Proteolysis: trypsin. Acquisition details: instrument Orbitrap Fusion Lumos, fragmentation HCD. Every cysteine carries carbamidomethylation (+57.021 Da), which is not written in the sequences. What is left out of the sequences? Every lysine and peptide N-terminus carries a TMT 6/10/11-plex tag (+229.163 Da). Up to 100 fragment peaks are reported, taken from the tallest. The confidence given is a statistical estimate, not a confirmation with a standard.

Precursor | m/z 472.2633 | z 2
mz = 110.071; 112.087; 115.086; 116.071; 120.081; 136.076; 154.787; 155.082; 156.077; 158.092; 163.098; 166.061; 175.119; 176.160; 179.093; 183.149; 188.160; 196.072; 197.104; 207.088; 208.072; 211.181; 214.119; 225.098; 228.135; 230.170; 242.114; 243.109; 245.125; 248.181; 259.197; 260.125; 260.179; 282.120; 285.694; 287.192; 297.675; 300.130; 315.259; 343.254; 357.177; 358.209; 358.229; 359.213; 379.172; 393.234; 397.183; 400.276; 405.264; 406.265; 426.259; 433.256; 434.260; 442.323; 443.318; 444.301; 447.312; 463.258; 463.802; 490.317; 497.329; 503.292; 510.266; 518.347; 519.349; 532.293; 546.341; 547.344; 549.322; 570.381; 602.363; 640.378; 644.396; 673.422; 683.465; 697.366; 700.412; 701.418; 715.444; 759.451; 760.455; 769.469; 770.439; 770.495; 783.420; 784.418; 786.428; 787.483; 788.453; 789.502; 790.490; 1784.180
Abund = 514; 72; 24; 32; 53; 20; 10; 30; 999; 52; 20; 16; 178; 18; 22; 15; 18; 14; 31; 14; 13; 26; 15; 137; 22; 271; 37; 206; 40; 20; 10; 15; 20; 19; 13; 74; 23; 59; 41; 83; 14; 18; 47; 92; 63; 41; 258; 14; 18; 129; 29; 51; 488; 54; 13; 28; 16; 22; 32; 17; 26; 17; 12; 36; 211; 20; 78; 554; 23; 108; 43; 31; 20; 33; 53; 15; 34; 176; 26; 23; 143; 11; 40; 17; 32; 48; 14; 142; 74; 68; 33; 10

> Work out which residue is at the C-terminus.
Histidine (H)

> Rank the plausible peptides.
{"GFIPGSH": "confident, 99%"}

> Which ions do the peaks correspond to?
110.071: immonium H, 120.081: immonium F, 155.082: internal PG, 156.077: y_1, 225.098: y_2-H2O, 230.170: cleaved tag, 242.114: internal PGS, 243.109: y_2, 259.197: a_1, 282.120: y_3-H2O, 287.192: b_1, 300.130: y_3, 358.209: internal FIP, 379.172: y_4-H2O, 397.183: y_4, 406.265: a_2, 434.260: b_2, 463.258: prec-H2O²⁺, 510.266: y_5, 519.349: a_3, 547.344: b_3, 644.396: b_4, 673.422: a_5, 701.418: b_5, 760.455: a_6, 770.439: b_6-H2O, 788.453: b_6

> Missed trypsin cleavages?
Missed cleavages: none.

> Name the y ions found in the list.
y1, y2, y3, y4 and y5.

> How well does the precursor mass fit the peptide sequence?
The theoretical value, m/z 472.2636, yields a relative error of -0.6 ppm.